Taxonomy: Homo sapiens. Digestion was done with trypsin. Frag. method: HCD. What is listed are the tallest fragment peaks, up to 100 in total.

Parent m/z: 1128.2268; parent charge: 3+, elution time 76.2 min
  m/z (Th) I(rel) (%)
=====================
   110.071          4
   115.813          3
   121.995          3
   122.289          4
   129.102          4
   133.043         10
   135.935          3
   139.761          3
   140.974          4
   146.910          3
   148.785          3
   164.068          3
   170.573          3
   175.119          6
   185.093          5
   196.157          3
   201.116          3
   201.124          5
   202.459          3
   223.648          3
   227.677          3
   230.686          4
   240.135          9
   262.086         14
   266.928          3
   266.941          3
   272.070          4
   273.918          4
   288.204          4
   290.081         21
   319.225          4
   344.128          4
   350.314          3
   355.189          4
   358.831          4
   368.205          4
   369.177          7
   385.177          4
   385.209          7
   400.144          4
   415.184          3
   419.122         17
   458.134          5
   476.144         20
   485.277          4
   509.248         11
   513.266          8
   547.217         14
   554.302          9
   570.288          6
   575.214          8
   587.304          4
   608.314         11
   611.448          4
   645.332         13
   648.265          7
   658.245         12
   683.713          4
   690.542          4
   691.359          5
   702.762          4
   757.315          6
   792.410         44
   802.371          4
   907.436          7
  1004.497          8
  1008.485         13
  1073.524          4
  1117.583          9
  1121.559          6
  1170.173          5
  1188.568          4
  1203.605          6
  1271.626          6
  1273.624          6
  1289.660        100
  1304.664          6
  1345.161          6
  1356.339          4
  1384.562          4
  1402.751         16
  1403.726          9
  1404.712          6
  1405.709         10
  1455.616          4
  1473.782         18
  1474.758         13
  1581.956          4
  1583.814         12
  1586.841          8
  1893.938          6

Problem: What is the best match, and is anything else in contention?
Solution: C(+57.02)EEGVTVTTPSLSGAGSYLALPALTN(+0.98)THHELR
Match confidence: secure, 99%

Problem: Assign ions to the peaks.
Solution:
y11: 1289.660
y6: 792.410
b2: 290.081
b4: 476.144
y13: 1473.782
b3: 419.122
y12: 1402.751
a2: 262.086
a5: 547.217
y8: 1008.485
y11++: 645.332
b6-H2O: 658.245
a1: 133.043
y4: 554.302
y14: 1586.841
b5: 575.214
internal PSLSGA: 513.266
y7: 907.436
internal PSLS: 385.209
y9: 1121.559
y23++: 1203.605
y27++: 1404.712
b7-H2O: 757.315
y1: 175.119
y25++: 1304.664
y11-H2O: 1271.626
internal PS: 185.093
b4-H2O: 458.134
y5: 691.359
internal VT: 201.124
b2-H2O: 272.070
y2: 288.204
immonium H: 110.071
internal EEGV: 415.184

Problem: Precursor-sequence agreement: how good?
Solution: The error is +2.2 ppm relative to the theoretical m/z of 1128.2243.

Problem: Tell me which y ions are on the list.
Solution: y1, y2, y4, y5, y6, y7, y8, y9, y11, y12, y13, y14, y23, y25 and y27.

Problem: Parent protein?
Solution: Basement membrane-specific heparan sulfate proteoglycan core protein (HSPG2, P98160), residues 3921 to 3952.

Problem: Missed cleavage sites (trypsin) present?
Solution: No missed sites.